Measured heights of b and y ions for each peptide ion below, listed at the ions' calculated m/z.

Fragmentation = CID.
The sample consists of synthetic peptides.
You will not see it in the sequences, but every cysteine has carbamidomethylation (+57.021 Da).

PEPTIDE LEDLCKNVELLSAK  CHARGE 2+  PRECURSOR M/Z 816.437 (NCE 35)
243.134   2 b2 | 305.182   18 y3 | 358.161   19 b3 | 418.266   11 y4 | 471.245   6 b4 |
486.745   1 b8^2 | 501.303   2 y9^2 | 531.350   21 y5 | 551.266   3 b9^2 | 581.318   8 y10^2 |
607.808   3 b10^2 | 631.276   10 b5 | 637.860   37 y11^2 | 660.393   19 y6 | 664.350   2 b11^2 |
695.374   100 y12^2 | 707.866   2 b12^2 | 743.385   2 b13^2 | 759.371   28 b6 | 873.413   54 b7 |
972.482   12 b8 | 1001.599   41 y9 | 1101.525   16 b9 | 1161.630   38 y10 | 1214.609   12 b10 |
1274.714   5 y11 | 1327.693   16 b11 | 1389.741   8 y12 | 1414.725   6 b12 | 1485.762   5 b13

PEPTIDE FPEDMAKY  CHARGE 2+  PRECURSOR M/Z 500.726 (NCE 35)
182.081   16 y1 | 245.128   8 b2 | 310.176   7 y2 | 374.171   5 b3 | 378.665   1 y6^2 |
381.213   4 y3 | 410.189   30 b7^2 | 427.192   100 y7^2 | 489.198   8 b4 | 512.254   6 y4 |
620.238   3 b5 | 627.281   10 y5 | 691.276   17 b6 | 756.323   26 y6 | 819.371   26 b7 |
853.376   15 y7

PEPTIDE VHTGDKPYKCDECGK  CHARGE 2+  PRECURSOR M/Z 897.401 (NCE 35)
338.182   6 b3 | 364.165   11 y3 | 448.684   1 y7^2 | 493.208   32 y4 | 510.231   39 b5 |
578.742   2 y9^2 | 608.234   11 y5 | 638.326   27 b6 | 642.789   3 y10^2 | 651.301   2 b11^2 |
700.303   2 y11^2 | 728.813   2 y12^2 | 735.378   1 b7 | 768.265   23 y6 | 779.337   48 y13^2 |
795.837   4 b13^2 | 824.348   10 b14^2 | 847.867   25 y14^2 | 1026.537   9 b9 | 1059.423   3 y8 |
1156.476   100 y9 | 1186.567   10 b10 | 1284.571   67 y10 | 1301.594   41 b11 | 1399.598   2 y11 |
1430.637   16 b12 | 1456.620   31 y12 | 1557.667   22 y13 | 1590.667   1 b13

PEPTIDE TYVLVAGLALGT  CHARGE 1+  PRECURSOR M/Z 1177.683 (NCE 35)
576.339   1 b5 | 602.351   4 y7 | 647.376   3 b6 | 704.398   4 b7 | 814.503   2 y9 |
817.482   21 b8 | 888.519   64 b9 | 1001.603   100 b10 | 1058.625   50 b11